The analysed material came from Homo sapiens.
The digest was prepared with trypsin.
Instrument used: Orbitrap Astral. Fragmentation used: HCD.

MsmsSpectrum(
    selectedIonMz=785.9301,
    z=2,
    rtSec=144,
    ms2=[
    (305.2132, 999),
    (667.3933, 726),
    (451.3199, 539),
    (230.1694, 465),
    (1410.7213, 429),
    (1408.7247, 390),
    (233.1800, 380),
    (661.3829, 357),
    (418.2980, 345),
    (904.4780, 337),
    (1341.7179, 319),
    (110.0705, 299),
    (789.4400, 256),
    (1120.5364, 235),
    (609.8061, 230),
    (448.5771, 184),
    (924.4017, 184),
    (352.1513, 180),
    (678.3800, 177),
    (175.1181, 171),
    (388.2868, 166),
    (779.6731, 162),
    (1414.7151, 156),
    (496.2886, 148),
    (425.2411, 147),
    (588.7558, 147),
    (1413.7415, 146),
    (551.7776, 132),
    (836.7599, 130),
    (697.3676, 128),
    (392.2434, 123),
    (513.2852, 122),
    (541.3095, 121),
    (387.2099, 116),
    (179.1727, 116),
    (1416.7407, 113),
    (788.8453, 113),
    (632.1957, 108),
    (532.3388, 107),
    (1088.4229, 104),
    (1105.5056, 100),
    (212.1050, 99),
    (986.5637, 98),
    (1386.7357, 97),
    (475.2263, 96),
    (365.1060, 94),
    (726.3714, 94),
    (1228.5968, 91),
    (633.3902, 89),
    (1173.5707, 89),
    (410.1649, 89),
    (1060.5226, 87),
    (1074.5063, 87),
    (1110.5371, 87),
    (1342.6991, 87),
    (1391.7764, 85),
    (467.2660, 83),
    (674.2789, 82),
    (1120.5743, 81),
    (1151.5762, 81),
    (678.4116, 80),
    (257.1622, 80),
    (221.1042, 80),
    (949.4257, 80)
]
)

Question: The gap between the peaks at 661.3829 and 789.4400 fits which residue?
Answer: With a residue mass of 128.0586, glutamine (Q) matches the gap of 128.0571.

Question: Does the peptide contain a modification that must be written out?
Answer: Yes. Reportable: a TMTpro tag on the N-terminus and a TMTpro tag on K8.

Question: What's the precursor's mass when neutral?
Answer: It is 1569.846 Da, since (m/z − 1.00728) × 2 gives that value.

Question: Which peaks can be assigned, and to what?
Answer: y1 (451.3199), y3 (667.3933), b1 (418.2980), b2 (532.3388), b3 (661.3829), b4 (789.4400), b5 (904.4780), b7 (1120.5364), a3 (633.3902), intact tag (305.2132)

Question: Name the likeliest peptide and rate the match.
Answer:
1. [TMTpro]-LNEQDTDK[TMTpro] (0.98)